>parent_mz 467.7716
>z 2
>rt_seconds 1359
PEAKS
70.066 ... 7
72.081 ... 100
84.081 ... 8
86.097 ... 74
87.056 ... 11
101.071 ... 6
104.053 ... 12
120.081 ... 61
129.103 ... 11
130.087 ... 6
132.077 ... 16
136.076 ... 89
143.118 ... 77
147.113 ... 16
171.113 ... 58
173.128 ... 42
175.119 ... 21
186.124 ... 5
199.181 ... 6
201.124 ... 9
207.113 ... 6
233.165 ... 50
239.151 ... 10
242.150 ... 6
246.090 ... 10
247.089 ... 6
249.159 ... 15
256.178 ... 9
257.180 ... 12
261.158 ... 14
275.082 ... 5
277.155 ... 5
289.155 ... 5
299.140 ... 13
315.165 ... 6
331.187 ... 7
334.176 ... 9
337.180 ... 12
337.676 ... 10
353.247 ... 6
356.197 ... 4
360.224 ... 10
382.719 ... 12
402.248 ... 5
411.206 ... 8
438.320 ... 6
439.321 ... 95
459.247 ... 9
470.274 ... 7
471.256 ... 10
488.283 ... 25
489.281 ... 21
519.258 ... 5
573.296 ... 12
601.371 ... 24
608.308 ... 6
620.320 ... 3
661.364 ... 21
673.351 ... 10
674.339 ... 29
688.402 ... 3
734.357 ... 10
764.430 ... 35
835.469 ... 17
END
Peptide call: VAYLQNVK (99%)
Modified residues: none
Precursor mass error: +0.3 ppm
Backbone bonds with an ion: 6 of 7
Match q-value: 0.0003
Source protein: NIPSNAP domain-containing protein (PSYICH_LOCUS609, A0A9P0G696)
Residues: 68-75
Taxon: Psylliodes chrysocephalus
Measured neutral mass: 933.529 Da
What each peak is: 147.113 y1+ +K, 360.224 y3+ +NV, 488.283 y4+ +Q, 601.371 y5+ +L, 764.430 y6+ +Y, 382.719 y6++, 835.469 y7+ +A, 171.113 b2+ +VA, 334.176 b3+ +Y, 129.103 y1-H2O+, 130.087 y1-NH3+, 470.274 y4-H2O+, 471.256 y4-NH3+, 143.118 a2+, 242.150 internal LQ, 249.159 internal YL-CO, 277.155 internal YL, 519.258 internal YLQN, 72.081 Imm-V, 84.081 Imm-K-NH3, 86.097 Imm-L/I, 87.056 Imm-N, 101.071 Imm-Q, 136.076 Imm-Y

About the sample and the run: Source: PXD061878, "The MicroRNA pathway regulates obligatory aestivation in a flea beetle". The biological source of the sample is Psylliodes chrysocephalus. Recorded for this sample: material: whole body, adult females (pool of 4). The protease used was trypsin. MS/MS on Q Exactive, fragmentation by HCD.